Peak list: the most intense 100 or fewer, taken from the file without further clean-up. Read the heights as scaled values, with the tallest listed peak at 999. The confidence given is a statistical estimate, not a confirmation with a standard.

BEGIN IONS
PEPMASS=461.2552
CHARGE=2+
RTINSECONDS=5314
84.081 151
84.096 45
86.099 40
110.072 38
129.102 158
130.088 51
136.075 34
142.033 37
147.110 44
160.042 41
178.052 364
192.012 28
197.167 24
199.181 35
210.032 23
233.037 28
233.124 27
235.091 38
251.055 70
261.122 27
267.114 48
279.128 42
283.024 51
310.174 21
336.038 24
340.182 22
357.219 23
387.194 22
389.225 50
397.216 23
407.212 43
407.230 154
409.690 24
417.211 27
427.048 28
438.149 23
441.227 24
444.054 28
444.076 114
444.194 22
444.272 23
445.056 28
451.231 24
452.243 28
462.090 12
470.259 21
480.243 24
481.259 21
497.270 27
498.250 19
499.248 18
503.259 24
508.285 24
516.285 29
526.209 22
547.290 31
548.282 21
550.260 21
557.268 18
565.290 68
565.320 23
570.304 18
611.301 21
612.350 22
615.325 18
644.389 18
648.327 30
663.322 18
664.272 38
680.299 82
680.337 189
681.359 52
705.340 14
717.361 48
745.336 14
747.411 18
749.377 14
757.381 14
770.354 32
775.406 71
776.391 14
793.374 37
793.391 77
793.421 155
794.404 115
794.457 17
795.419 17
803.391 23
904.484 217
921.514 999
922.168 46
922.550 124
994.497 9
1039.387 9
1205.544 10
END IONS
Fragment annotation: 310.174 [y(2) +YK]; 407.230 [y(3) +P]; 508.285 [y(4) +T]; 565.290 [y(5) +G]; 680.337 [y(6) +D]; 793.421 [y(7) +L]; 397.216 [y(7)++]; 357.219 [b(3) +KLD]; 612.350 [b(6) +GTP]; 775.406 [b(7) +Y]; 130.088 [y(1)-NH3]; 389.225 [y(3)-H2O]; 547.290 [y(5)-H2O]; 548.282 [y(5)-NH3]; 663.322 [y(6)-NH3]; 776.391 [y(7)-NH3]; 340.182 [b(3)-NH3]; 497.270 [b(5)-H2O]; 498.250 [b(5)-NH3]; 757.381 [b(7)-H2O]; 747.411 [a(7)]; 452.243 [precursor-H2O++]; 921.514 [precursor]; 84.081 [imm. K-NH3]; 86.099 [imm. L/I]; 136.075 [imm. Y]
Sequence: KLDGTPYK
Probability: 99%
Formula: C42H68N10O13; Theoretical neutral mass: 920.4967 Da; Mass error: -1.0 ppm; Neutral mass: 920.496 Da; Stretches of unproven order: none

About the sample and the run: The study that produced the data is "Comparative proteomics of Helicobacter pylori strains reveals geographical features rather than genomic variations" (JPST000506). Protein digestion was performed with trypsin.